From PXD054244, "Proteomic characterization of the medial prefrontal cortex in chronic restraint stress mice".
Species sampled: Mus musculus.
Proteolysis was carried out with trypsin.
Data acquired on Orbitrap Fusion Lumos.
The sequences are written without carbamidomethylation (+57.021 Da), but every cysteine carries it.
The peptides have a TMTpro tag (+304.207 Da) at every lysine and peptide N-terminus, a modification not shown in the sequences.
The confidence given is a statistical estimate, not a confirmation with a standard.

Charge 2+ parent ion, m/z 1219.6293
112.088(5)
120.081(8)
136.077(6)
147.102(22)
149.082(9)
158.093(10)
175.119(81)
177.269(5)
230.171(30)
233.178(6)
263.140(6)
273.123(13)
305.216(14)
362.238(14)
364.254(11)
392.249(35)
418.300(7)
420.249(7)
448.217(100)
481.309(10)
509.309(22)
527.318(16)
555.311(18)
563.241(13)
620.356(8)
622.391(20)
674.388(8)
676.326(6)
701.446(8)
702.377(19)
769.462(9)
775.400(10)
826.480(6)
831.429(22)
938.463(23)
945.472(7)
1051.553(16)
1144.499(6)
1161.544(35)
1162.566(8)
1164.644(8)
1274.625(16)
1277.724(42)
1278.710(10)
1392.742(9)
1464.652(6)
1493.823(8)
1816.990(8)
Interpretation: SYFENTDILIYVIDSADR [99%]
Calculated mass: 2437.2338 Da; Error: +4.2 ppm; Intensity explained: 72%; Cleavages seen: 15 of 17; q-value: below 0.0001; Species: Mus musculus; Measured neutral mass: 2437.244 Da; Order not fixed by the main ion series: S15-D17
Interpreted peaks:
- 175.119: y1
- 448.217: y4
- 563.241: y5
- 676.326: y6
- 775.400: y7
- 938.463: y8
- 1051.553: y9
- 1164.644: y10
- 1277.724: y11
- 1392.742: y12
- 392.249: b1
- 555.311: b2
- 702.377: b3
- 831.429: b4
- 945.472: b5
- 1161.544: b7
- 1274.625: b8
- 158.093: y1-NH3
- 273.123: y2-NH3
- 1144.499: b7-NH3
- 364.254: a1
- 527.318: a2
- 674.388: a3
- 263.140: YV internal
- 112.088: Imm-R-NH3
- 120.081: Imm-F
- 136.077: Imm-Y
- 305.216: whole tag